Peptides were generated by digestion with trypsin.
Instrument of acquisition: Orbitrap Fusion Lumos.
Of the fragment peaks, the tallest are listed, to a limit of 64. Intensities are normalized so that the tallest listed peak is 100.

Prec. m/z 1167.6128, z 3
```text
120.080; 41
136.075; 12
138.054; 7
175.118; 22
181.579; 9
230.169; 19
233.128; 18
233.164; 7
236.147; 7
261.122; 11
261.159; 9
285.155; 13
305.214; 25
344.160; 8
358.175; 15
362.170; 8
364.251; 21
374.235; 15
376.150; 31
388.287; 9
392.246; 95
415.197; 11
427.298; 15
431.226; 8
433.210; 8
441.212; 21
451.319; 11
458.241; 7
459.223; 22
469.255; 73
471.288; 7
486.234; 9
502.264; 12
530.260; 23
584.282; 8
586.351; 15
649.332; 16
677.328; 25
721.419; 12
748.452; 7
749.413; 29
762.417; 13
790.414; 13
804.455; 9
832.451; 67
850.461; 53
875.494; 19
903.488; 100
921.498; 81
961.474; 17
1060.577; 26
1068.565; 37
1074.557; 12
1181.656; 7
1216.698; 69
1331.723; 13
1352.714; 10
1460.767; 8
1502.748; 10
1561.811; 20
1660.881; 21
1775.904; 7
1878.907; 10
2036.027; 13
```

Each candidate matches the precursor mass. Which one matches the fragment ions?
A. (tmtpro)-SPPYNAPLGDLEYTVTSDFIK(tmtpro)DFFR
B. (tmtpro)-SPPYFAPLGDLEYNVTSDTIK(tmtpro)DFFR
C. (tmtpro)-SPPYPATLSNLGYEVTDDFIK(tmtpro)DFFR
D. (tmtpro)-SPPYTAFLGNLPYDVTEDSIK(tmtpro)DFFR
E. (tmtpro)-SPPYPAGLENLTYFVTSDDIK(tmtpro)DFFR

(tmtpro)-SPPYTAFLGNLPYDVTEDSIK(tmtpro)DFFR, choice D.

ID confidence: 0.99
Peak annotations:
120.080 immonium F
136.075 immonium Y
175.118 y1
233.128 int(PY-CO)
233.164 int(FL-CO)
261.122 int(PY)
261.159 int(FL)
285.155 int(LGN)
305.214 whole tag
344.160 int(PYT-H2O)
358.175 int(PPY)
362.170 int(PYT)
364.251 a1
376.150 int(PYD)
392.246 b1
433.210 int(PYTA)
459.223 int(PPYT)
469.255 y3
471.288 b2-H2O
530.260 int(PPYTA)
584.282 y4
586.351 b3
677.328 int(PPYTAF)
721.419 a4
748.452 int(DSIK(tmtpro))
749.413 b4
832.451 b5-H2O
850.461 b5
903.488 b6-H2O
921.498 b6
961.474 y13-NH3 2+
1068.565 b7
1181.656 b8
1216.698 y7
1331.723 y8
1352.714 b10
1460.767 y9
1561.811 y10
1660.881 y11
1775.904 y12
2036.027 y14